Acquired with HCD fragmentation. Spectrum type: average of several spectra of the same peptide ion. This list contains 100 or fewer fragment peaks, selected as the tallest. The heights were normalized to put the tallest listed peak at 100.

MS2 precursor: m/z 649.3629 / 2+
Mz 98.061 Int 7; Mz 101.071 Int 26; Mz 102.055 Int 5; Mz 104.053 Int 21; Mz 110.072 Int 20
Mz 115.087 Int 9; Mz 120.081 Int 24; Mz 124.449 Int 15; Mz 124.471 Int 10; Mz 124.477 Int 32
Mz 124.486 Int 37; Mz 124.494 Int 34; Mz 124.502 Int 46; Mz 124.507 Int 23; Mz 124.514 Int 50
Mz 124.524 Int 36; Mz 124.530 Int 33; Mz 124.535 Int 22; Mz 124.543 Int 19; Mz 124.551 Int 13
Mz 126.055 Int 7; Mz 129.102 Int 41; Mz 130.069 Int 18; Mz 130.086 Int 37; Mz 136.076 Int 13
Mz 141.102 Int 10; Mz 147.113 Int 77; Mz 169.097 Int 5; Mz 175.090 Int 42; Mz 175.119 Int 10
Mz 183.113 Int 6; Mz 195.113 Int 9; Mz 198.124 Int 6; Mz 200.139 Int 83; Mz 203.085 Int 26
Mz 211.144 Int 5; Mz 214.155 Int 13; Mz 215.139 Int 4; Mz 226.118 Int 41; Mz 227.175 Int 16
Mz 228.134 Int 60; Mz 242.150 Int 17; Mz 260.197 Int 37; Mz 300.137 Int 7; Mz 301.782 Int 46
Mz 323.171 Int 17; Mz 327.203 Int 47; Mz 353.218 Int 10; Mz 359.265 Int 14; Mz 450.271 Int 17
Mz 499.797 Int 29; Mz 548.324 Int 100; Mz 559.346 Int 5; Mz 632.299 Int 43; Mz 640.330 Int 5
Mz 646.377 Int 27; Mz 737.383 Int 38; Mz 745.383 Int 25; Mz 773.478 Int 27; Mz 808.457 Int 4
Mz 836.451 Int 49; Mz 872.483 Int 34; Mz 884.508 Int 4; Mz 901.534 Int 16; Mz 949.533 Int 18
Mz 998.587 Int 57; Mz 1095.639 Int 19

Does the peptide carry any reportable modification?
Yes, as follows: methylation on I6.

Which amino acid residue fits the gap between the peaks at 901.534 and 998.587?
Observed 97.053, residue mass 97.053, matched to proline (P).

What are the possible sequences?
* MAPPQI[+14.0157]SAEVLK (0.99)

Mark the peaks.
147.113: y1; 260.197: y2; 359.265: y3; 559.346: y5; 646.377: y6; 773.478: y7; 901.534: y8; 998.587: y9; 499.797: y9^2; 1095.639: y10; 548.324: y10^2; 203.085: b2; 300.137: b3; 129.102: y1-18; 130.086: y1-17; 884.508: y8-17; 175.090: a2; 323.171: internal PPQ; 353.218: internal PQI[+14.0157]; 450.271: internal PPQI[+14.0157]; 640.330: internal PQI[+14.0157]SAE; 101.071: imm(Q); 102.055: imm(E); 104.053: imm(M)

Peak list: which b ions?
b2 and b3.